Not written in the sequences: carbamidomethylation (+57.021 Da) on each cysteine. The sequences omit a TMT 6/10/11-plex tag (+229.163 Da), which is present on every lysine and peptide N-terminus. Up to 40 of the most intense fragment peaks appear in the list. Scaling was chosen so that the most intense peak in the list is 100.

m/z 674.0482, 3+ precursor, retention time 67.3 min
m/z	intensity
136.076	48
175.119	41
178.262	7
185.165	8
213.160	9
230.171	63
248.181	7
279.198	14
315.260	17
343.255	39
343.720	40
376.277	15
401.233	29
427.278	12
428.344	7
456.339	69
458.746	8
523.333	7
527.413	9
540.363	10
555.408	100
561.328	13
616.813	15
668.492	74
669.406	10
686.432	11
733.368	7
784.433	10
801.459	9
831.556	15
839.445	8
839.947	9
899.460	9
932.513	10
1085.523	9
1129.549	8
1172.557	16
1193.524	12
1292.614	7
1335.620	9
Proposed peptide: LLVLYSGEDDELLRR
Conf.: very high, 99%
Modified residues: only the fixed ones
Mass error: +1.2 ppm
Cleavages seen: 10 of 14
Measured neutral mass: 2019.123 Da
Residues the ladder does not order: S6-E8, L12-R14
Assigned peaks: {"136.08": "Y immonium", "175.12": "y1", "185.17": "internal LV-CO", "213.16": "internal LV", "230.17": "cleaved tag", "279.20": "y4++", "315.26": "a1", "343.26": "b1", "343.72": "y5++", "401.23": "y6++", "427.28": "y3-NH3", "428.34": "a2", "456.34": "b2", "458.75": "y7++", "527.41": "a3", "540.36": "y4-NH3", "555.41": "b3", "668.49": "b4", "669.41": "y5-NH3", "686.43": "y5", "733.37": "y12++", "784.43": "y6-NH3", "801.46": "y6", "831.56": "b5", "839.45": "y14++", "839.95": "y14++ isotope", "899.46": "y7-NH3", "1085.52": "y9-NH3", "1172.56": "y10-NH3", "1335.62": "y11-NH3"}

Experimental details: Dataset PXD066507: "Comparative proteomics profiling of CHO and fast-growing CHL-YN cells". Sample origin: Cricetulus griseus. Sample details: tmt channels: CHO-K1-IgG cells, CHL-YN-IgG cells, lung tissue (triplicates); fraction: 12. The digesting enzyme was trypsin. Fragment spectra were generated by HCD and measured on Orbitrap Fusion Lumos.